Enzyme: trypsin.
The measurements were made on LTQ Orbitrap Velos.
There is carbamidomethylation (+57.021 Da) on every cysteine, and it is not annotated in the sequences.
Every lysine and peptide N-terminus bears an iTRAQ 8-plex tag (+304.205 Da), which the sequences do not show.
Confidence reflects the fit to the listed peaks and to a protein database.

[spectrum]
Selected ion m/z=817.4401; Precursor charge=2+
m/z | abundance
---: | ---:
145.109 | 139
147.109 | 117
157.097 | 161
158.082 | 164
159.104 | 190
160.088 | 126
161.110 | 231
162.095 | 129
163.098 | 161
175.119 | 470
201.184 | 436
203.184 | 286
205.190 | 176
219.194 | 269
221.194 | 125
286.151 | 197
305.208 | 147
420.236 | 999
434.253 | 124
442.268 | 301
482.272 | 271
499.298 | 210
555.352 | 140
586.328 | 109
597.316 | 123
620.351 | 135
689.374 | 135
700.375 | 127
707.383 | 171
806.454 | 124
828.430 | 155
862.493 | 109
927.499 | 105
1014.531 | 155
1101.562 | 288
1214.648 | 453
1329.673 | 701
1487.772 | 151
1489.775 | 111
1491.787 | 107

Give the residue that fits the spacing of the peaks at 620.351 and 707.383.
Observed 87.032, residue mass 87.032, matched to serine (S).

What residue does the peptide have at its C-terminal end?
Arginine [R].

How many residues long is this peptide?
Number of residues: 12.

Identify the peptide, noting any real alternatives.
DLSSVQNSPVQR (99%)

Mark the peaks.
y1 = 175.119, y2-17 = 286.151, b1 = 420.236, y4-17 = 482.272, y4 = 499.298, y5 = 586.328, b3 = 620.351, b4-18 = 689.374, y6 = 700.375, b4 = 707.383, b5 = 806.454, y7 = 828.430, y8 = 927.499, y9 = 1014.531, y10 = 1101.562, y11 = 1214.648